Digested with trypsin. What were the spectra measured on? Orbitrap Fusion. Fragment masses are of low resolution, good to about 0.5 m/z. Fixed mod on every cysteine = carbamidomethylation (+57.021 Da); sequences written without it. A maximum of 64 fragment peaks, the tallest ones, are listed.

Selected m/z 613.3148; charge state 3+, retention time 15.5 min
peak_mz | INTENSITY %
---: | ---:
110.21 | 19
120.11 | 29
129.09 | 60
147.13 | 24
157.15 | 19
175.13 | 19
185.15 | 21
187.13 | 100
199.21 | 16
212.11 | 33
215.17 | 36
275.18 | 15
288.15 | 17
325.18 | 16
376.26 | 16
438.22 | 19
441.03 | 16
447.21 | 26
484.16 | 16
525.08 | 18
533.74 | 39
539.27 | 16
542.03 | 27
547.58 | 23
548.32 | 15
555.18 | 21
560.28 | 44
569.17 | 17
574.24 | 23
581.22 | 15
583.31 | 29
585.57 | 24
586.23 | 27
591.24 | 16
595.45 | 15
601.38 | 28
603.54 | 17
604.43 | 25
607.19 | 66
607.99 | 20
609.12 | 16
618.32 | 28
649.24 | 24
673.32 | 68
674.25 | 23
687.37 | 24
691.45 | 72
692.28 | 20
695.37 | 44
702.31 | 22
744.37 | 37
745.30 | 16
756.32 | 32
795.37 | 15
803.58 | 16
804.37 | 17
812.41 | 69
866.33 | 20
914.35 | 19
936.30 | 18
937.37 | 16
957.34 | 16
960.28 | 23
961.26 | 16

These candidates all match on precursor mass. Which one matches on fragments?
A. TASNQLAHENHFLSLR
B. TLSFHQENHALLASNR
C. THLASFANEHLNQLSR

Answer: B (TLSFHQENHALLASNR). Count of matched b and y ions: 3 for A, 14 for B and 6 for C.

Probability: 0.99
Fragment matches: 175.13: y1, 376.26: y3, 447.21: y4, 560.28: y5, 673.32: y6, 744.37: y7, 695.37: y12++, 812.41: y14++, 215.17: b2, 586.23: b5, 957.34: b8, 583.31: b10++, 187.13: a2, 607.19: precursor-H2O+++, 120.11: imm(F), 674.25: y6 iso1, 745.30: y7 iso1